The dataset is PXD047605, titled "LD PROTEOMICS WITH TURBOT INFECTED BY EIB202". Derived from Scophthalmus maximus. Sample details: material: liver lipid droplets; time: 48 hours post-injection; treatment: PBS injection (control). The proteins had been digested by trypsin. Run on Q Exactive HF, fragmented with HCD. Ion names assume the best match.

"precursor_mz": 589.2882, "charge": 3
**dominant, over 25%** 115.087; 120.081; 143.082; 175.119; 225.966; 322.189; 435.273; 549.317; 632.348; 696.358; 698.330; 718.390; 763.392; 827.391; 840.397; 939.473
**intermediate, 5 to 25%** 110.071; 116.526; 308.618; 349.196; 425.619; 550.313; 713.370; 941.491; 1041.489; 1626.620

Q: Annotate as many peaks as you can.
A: 840.40 b8 | 549.32 y4 | 696.36 y5 | 939.47 b9 | 120.08 imm. F | 827.39 y6 | 175.12 y1 | 115.09 a2 | 322.19 y2 | 763.39 y6-CH4SO | 435.27 y3 | 143.08 b2 | 110.07 imm. H | 1041.49 y8

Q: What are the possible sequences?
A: AAGQHFLDVMM[Oxidation]NLFR (95%)

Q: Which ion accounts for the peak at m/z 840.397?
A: For m/z 840.397, the assignment is b8: the first 8 residues (AAGQHFLD), charge 1+.